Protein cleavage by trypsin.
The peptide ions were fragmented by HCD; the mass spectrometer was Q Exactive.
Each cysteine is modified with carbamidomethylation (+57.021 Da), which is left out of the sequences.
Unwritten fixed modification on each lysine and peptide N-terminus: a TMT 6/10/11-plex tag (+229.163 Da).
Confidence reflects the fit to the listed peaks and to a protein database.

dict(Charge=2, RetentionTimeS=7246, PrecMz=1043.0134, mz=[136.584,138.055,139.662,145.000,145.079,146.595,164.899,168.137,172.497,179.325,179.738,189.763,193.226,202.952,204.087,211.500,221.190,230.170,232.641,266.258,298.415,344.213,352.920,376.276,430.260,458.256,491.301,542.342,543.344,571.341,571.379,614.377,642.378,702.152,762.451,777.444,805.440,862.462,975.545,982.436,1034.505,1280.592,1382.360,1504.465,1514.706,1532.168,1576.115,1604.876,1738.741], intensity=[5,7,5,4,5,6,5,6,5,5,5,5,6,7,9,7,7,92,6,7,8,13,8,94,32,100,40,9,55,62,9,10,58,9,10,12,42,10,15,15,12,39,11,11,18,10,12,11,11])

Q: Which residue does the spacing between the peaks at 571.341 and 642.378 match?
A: Taking the difference yields 71.037, in agreement with alanine (A), residue mass 71.037.

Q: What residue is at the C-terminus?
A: The residue is lysine (K).

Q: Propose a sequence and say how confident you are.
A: NNIAYGLQSCEDDK (90%)

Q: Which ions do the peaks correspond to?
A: 376.276 y1, 491.301 y2, 982.436 y6, 1280.592 y9, 1514.706 y11, 344.213 b1, 458.256 b2, 571.341 b3, 642.378 b4, 805.440 b5, 862.462 b6, 975.545 b7, 430.260 a2, 543.344 a3, 777.444 a5, 1034.505 prec-NH3++, 230.170 cleaved tag

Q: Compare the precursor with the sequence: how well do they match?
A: theoretical_mz=1043.0198; error=-6.1 ppm.

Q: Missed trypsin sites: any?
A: None present.